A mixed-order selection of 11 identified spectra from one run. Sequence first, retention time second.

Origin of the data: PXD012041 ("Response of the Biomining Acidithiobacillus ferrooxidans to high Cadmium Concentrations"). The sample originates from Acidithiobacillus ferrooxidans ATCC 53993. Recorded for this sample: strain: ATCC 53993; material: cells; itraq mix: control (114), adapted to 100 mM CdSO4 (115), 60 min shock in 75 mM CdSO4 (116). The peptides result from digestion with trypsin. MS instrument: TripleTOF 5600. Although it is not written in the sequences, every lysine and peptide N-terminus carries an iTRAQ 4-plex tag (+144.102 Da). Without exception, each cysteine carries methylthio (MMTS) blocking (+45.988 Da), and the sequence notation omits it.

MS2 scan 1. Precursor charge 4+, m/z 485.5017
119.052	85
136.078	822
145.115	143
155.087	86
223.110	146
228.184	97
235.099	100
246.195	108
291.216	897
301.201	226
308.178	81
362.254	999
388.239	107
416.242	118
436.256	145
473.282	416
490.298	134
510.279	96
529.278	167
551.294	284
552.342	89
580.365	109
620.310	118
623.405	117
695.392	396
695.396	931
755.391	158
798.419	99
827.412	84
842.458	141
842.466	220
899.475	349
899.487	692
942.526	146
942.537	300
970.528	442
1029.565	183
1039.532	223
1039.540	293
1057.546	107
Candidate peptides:
1. YKDFGASYNDQAK (confidence 99%)
Assignments: 291.216 [y_1] | 362.254 [y_2] | 308.178 [b_1] | 580.365 [b_2] | 695.396 [b_3] | 842.466 [b_4] | 899.487 [b_5] | 970.528 [b_6] | 1057.546 [b_7] | 529.278 [b_7++] | 473.282 [y_3-NH3] | 1039.540 [b_7-H2O] | 942.526 [a_6] | 1029.565 [a_7] | 136.078 [immonium Y]
Elution time: 50.0 minutes

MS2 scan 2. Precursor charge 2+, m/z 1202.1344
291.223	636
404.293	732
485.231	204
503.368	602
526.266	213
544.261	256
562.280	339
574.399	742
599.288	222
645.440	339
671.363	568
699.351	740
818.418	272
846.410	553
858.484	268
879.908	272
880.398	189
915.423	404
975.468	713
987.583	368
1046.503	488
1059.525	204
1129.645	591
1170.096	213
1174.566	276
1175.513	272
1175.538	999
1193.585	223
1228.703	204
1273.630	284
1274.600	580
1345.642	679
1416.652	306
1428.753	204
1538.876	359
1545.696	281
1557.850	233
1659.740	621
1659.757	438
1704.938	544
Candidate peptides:
1. AGSTTHFEAEVAAENVAAVIK (confidence 99%)
Assignments: 404.293 [y_2] | 503.368 [y_3] | 574.399 [y_4] | 645.440 [y_5] | 987.583 [y_8] | 1129.645 [y_10] | 1557.850 [y_14] | 1704.938 [y_15] | 699.351 [b_6] | 846.410 [b_7] | 975.468 [b_8] | 1046.503 [b_9] | 1175.538 [b_10] | 1274.600 [b_11] | 1345.642 [b_12] | 1416.652 [b_13] | 1545.696 [b_14] | 1659.757 [b_15] | 879.908 [b_16++] | 915.423 [b_17++] | 818.418 [a_7]
Elution time: 111.7 minutes

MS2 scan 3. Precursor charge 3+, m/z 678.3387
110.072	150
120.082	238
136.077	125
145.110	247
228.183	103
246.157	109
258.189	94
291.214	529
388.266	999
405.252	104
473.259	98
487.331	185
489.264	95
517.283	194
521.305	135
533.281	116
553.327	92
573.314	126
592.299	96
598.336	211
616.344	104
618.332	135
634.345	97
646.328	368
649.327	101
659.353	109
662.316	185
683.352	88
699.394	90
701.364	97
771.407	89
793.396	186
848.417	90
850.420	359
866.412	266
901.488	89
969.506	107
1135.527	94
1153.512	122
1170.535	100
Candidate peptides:
1. LMQEFGFSSVM(+15.99)EVPK (confidence 99%)
Assignments: 291.214 [y_1] | 388.266 [y_2] | 487.331 [y_3] | 592.299 [y_9++] | 258.189 [b_1] | 517.283 [b_3] | 646.328 [b_4] | 793.396 [b_5] | 850.420 [b_6] | 618.332 [a_4] | 120.082 [immonium F]
Elution time: 142.3 minutes

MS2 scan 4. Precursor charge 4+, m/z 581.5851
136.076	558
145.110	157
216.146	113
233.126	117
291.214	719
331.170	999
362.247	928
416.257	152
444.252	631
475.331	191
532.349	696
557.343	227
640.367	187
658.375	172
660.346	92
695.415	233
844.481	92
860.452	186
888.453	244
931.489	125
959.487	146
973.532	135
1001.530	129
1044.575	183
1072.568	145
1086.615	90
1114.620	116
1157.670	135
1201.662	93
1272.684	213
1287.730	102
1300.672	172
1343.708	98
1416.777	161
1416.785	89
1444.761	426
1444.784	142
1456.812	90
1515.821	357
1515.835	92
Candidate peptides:
1. ADLITVARPYAEALYGLAK (confidence 99%)
Assignments: 291.214 [y_1] | 362.247 [y_2] | 475.331 [y_3] | 532.349 [y_4] | 695.415 [y_5] | 216.146 [b_1] | 331.170 [b_2] | 444.252 [b_3] | 557.343 [b_4] | 658.375 [b_11++] | 1444.784 [b_12] | 1515.835 [b_13] | 640.367 [b_5-H2O] | 416.257 [a_3] | 1416.785 [a_12] | 136.076 [immonium Y] | 145.110 [cleaved tag]
Elution time: 149.1 minutes

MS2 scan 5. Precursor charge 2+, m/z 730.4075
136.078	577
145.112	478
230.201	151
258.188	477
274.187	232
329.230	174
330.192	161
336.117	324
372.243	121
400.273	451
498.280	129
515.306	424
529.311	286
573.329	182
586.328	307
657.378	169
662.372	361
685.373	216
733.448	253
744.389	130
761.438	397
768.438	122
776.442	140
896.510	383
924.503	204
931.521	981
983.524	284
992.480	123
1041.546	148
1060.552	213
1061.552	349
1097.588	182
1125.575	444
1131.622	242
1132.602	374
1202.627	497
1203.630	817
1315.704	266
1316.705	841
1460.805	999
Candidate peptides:
1. IAAEGVTTIGEVR (confidence 99%)
Assignments: 274.187 [y_2] | 573.329 [y_5] | 931.521 [y_9] | 1060.552 [y_10] | 1131.622 [y_11] | 1202.627 [y_12] | 329.230 [b_2] | 400.273 [b_3] | 529.311 [b_4] | 586.328 [b_5] | 768.438 [b_7-H2O] | 230.201 [a_1]
Elution time: 79.3 minutes

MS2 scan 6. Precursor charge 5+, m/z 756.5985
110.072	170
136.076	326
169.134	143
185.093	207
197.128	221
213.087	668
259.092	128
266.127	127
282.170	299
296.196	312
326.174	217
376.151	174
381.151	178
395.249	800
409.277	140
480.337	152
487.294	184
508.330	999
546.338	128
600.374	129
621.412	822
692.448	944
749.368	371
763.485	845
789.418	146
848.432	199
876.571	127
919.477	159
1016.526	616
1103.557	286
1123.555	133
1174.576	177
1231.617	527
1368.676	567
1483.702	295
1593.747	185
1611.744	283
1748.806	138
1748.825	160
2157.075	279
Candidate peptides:
1. HLILAAIEEYPDIPVVLHQDHGASPAVCIQAIR (confidence 99%)
Assignments: 487.294 [y_4] | 600.374 [y_5] | 749.368 [y_6] | 848.432 [y_7] | 919.477 [y_8] | 1016.526 [y_9] | 1103.557 [y_10] | 1174.576 [y_11] | 1231.617 [y_12] | 1368.676 [y_13] | 1483.702 [y_14] | 1611.744 [y_15] | 1748.825 [y_16] | 2157.075 [y_20] | 282.170 [b_1] | 395.249 [b_2] | 508.330 [b_3] | 621.412 [b_4] | 692.448 [b_5] | 763.485 [b_6] | 876.571 [b_7] | 1593.747 [y_15-H2O] | 480.337 [a_3] | 197.128 [int. PV] | 213.087 [int. PD] | 259.092 [int. EE] | 409.277 [int. IPVV] | 546.338 [int. PVVLH] | 110.072 [immonium H] | 136.076 [immonium Y]
Elution time: 166.7 minutes

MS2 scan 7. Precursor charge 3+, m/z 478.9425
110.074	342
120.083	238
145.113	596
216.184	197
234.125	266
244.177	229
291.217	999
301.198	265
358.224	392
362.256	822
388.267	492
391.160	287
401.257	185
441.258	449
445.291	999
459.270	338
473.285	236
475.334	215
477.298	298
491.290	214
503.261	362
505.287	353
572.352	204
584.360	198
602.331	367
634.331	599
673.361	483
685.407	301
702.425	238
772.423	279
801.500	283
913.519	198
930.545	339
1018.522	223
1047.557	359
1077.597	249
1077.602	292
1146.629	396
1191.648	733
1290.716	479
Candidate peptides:
1. VNFEVTRGPK (confidence 99%)
Assignments: 291.217 [y_1] | 388.267 [y_2] | 445.291 [y_3] | 301.198 [y_4++] | 702.425 [y_5] | 801.500 [y_6] | 401.257 [y_6++] | 930.545 [y_7] | 1077.602 [y_8] | 1191.648 [y_9] | 244.177 [b_1] | 358.224 [b_2] | 505.287 [b_3] | 634.331 [b_4] | 1047.557 [b_8] | 584.360 [y_4-NH3] | 685.407 [y_5-NH3] | 913.519 [y_7-NH3] | 216.184 [a_1] | 477.298 [a_3] | 391.160 [int. NFE] | 120.083 [immonium F]
Elution time: 57.5 minutes

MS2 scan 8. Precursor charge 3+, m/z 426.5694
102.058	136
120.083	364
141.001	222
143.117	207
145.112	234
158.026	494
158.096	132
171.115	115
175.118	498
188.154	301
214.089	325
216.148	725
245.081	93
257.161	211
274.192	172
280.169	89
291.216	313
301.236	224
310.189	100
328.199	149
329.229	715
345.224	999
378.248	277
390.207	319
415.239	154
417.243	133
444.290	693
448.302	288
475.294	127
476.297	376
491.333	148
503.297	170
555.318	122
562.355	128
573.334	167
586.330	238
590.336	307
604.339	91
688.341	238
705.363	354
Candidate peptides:
1. ALFNDEVAVR (confidence 99%)
Assignments: 175.118 [y_1] | 345.224 [y_3] | 444.290 [y_4] | 573.334 [y_5] | 216.148 [b_1] | 329.229 [b_2] | 476.297 [b_3] | 590.336 [b_4] | 705.363 [b_5] | 257.161 [y_2-NH3] | 328.199 [y_3-NH3] | 555.318 [y_5-H2O] | 688.341 [b_5-NH3] | 188.154 [a_1] | 301.236 [a_2] | 448.302 [a_3] | 120.083 [immonium F]
Elution time: 77.0 minutes

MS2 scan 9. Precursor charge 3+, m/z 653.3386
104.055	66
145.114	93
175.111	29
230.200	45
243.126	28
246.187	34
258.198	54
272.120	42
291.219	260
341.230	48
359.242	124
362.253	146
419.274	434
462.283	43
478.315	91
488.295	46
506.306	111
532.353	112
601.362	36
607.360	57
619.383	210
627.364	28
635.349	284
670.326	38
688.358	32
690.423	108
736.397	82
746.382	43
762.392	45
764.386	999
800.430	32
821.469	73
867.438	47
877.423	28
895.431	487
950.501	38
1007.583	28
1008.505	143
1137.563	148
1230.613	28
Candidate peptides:
1. ITFEEMLEMASLGAK (confidence 99%)
Assignments: 291.219 [y_1] | 362.253 [y_2] | 419.274 [y_3] | 532.353 [y_4] | 619.383 [y_5] | 690.423 [y_6] | 821.469 [y_7] | 950.501 [y_8] | 258.198 [b_1] | 359.242 [b_2] | 506.306 [b_3] | 635.349 [b_4] | 764.386 [b_5] | 895.431 [b_6] | 1008.505 [b_7] | 1137.563 [b_8] | 341.230 [b_2-H2O] | 488.295 [b_3-H2O] | 746.382 [b_5-H2O] | 877.423 [b_6-H2O] | 230.200 [a_1] | 478.315 [a_3] | 736.397 [a_5] | 867.438 [a_6] | 104.055 [immonium M]
Elution time: 168.9 minutes

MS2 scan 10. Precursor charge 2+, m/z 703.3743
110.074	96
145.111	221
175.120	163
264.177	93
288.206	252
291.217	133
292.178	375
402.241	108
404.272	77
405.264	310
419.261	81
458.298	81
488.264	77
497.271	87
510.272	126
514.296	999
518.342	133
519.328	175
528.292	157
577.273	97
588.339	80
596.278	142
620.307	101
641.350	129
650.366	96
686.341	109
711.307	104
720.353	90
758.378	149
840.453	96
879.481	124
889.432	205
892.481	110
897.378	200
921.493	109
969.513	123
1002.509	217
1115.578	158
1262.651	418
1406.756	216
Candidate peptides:
1. FILMAGDPELR (confidence 99%)
Assignments: 175.120 [y_1] | 288.206 [y_2] | 514.296 [y_4] | 686.341 [y_6] | 292.178 [b_1] | 405.264 [b_2] | 518.342 [b_3] | 892.481 [b_7] | 497.271 [y_4-NH3] | 145.111 [cleaved tag]
Elution time: 114.7 minutes

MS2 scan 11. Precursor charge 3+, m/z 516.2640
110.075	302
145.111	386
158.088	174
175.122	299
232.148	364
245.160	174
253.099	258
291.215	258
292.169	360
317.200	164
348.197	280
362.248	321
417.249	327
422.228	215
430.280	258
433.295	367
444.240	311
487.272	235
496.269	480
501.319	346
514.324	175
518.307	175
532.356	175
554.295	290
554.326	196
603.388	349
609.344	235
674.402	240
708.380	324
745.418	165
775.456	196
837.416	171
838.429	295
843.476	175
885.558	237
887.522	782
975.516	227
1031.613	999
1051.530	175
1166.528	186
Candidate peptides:
1. VHDLTEGPHIER (confidence 99%)
Assignments: 175.122 [y_1] | 417.249 [y_3] | 554.295 [y_4] | 708.380 [y_6] | 837.416 [y_7] | 496.269 [b_3] | 609.344 [b_4] | 975.516 [b_8-H2O] | 145.111 [cleaved tag]
Elution time: 47.5 minutes